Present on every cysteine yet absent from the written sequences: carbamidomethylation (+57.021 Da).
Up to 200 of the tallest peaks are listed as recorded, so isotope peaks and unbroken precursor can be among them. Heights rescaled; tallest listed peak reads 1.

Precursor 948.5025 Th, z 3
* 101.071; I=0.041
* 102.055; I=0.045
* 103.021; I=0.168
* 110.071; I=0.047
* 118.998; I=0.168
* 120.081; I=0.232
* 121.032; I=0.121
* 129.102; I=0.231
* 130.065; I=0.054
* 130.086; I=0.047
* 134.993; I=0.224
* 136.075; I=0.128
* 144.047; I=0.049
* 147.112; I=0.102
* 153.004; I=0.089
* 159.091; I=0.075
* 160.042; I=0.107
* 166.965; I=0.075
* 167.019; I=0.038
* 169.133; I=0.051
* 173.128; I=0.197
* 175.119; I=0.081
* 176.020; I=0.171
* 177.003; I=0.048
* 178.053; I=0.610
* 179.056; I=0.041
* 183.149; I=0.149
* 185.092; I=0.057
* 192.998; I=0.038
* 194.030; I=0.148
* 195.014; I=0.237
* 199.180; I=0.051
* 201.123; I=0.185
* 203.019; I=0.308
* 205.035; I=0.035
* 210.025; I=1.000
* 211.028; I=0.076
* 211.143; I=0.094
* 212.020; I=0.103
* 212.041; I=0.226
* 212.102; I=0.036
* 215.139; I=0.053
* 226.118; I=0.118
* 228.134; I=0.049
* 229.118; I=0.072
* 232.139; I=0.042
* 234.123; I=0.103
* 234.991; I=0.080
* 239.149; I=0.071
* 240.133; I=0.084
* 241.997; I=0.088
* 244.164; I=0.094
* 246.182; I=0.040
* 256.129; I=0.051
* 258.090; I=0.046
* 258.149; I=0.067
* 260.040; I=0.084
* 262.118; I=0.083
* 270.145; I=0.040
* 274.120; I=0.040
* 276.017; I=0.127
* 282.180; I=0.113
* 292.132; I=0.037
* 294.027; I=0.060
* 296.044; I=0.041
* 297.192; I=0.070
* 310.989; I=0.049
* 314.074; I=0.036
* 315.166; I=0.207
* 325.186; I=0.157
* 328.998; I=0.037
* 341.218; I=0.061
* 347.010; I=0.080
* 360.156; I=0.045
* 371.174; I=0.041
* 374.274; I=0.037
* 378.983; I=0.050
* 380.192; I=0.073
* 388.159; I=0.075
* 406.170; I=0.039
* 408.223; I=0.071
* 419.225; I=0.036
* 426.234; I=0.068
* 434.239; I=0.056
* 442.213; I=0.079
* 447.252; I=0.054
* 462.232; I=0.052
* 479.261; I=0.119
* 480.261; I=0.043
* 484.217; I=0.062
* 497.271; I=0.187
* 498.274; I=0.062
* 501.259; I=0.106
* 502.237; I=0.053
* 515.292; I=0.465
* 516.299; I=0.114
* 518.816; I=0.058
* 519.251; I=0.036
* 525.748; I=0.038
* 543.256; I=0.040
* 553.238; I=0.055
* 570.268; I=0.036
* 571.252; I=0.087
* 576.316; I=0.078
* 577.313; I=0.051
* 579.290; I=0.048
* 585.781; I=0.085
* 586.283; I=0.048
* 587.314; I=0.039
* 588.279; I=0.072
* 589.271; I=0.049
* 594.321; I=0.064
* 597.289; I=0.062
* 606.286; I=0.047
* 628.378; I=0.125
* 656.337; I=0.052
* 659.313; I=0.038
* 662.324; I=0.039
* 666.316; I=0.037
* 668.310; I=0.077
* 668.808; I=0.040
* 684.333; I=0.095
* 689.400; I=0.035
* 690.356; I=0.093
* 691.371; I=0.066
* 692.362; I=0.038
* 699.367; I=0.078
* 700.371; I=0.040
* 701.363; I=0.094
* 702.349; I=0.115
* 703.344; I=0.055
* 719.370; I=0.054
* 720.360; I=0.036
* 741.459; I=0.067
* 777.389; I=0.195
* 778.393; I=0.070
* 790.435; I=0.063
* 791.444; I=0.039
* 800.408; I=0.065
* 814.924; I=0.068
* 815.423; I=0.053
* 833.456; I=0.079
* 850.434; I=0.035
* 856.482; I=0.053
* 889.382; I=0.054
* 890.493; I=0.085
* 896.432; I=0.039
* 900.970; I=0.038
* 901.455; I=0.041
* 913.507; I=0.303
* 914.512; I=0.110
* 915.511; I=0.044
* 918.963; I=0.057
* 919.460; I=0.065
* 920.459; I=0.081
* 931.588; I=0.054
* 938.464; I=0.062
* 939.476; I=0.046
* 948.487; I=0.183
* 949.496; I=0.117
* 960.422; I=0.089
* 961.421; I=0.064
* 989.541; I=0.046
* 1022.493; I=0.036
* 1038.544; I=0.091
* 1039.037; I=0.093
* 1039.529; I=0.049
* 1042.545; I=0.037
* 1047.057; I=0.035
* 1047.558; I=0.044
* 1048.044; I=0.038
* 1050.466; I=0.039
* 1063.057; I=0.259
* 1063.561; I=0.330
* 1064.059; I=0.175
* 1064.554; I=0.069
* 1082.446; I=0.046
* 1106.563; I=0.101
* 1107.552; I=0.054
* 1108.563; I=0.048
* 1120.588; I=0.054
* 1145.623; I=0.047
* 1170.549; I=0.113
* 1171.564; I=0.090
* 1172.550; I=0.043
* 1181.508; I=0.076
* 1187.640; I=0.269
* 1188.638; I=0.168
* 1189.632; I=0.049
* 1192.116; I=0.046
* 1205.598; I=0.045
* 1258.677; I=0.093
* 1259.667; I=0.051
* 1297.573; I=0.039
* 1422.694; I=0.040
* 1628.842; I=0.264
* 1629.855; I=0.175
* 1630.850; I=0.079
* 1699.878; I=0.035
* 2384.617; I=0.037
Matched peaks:
ion	m/z
y1+ +K	147.112
y2+ +V	246.182
y3+ +K	374.274
y7+	833.456
y9+ +GV	989.541
y11+ +PT	1187.640
y11++	594.321
y12+ +A	1258.677
y15+ +PCL	1628.842
y15++	814.924
y16+ +A	1699.878
y17++ +T	900.970
y21++	1063.057
b2+ +SL	201.123
b3+ +N	315.166
b4+ +F	462.232
b5+ +G	519.251
b6+ +S	606.286
b7+ +L	719.370
y1-H2O+	129.102
y1-NH3+	130.086
y7-H2O++	408.223
b6-H2O+	588.279
b7-H2O+	701.363
b7-NH3+	702.349
a2+	173.128
a4+	434.239
a7+	691.371
immonium F	120.081
immonium W	159.091
y15++ isotope	815.423
y21++ isotope	1063.561
y21++ 2nd isotope	1064.059
y21++ 3rd isotope	1064.554
y11+ isotope	1188.638
y11+ 2nd isotope	1189.632
y15+ isotope	1629.855
y15+ 2nd isotope	1630.850
Best hit: SLNFGSLPGAVTAPCLAPTGVSWADKVK (prob. 0.90)
PTMs: only the fixed ones
Calculated mass: 2842.4688 Da
Precursor mass error: +5.9 ppm
Explained intensity: 24%
Backbone bonds with an ion: 16 of 27
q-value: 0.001
Protein: S phase cyclin A-associated protein in the ER (Scaper, F8VQ70)
Residues: 199-226
Residues whose order the peaks leave open: S1-L2, P8-V11, P14-L16, P18-T19, G20-V21, S22-D25

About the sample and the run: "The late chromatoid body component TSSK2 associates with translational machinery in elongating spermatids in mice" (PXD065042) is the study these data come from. The sample is from Mus musculus. Testis lysate in 1% Triton X-100; co-IP with anti-TSSK2 or mouse IgG on Protein G Dynabeads; on-bead digestion; nano-LC C18 40 min gradient; Q Exactive HF DDA top-10 HCD; Mascot/Proteome Discoverer search. Recorded for this sample: strain: C57BL/6; material: testis lysate; treatment: anti-TSSK2 immunoprecipitation; extract: co-immunoprecipitation on Protein G beads. Cleaved with trypsin. The peptide ions were fragmented by HCD; the mass spectrometer was Q Exactive HF.